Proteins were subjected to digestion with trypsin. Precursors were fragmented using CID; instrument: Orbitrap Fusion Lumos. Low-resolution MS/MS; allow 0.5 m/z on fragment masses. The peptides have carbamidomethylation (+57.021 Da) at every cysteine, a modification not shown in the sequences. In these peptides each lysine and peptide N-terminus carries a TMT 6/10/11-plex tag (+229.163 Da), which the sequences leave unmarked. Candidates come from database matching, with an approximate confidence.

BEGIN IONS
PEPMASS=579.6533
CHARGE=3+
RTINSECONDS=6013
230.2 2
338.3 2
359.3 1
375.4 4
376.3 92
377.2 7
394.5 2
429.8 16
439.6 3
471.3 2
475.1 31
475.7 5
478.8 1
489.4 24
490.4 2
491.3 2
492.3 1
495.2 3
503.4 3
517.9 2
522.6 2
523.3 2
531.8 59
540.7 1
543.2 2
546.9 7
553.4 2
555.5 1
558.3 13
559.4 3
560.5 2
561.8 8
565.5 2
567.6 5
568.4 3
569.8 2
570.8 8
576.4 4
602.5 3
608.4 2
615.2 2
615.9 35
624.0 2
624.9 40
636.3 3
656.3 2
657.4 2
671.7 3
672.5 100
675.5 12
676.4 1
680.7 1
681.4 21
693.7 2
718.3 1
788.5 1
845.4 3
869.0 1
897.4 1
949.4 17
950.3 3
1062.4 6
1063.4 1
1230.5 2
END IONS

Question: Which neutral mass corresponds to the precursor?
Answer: 1735.938 Da, from (m/z − 1.00728) × 3.

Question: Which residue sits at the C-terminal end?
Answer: Lysine [K].

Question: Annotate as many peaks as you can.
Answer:
  376.3 y1 +K
  489.4 y2 +L
  576.4 y3 +S
  675.5 y4 +V
  718.3 b4
  439.6 b5²⁺ +C
  949.4 b6 +A
  475.1 b6²⁺
  1062.4 b7 +L
  531.8 b7²⁺
  624.9 b9²⁺ +VS
  471.3 y2-H2O
  558.3 y3-H2O
  615.9 b9-H2O²⁺
  672.5 b10-H2O²⁺
  681.4 b10²⁺ or y10-H2O²⁺
  377.2 y1 isotope
  676.4 y4 isotope
  950.3 b6 isotope
  1063.4 b7 isotope

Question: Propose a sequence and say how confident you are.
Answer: QCAECALVSLK (confidence 99%)

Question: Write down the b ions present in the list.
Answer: b4, b5, b6, b7 and b9.

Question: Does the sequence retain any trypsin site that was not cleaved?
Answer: None present.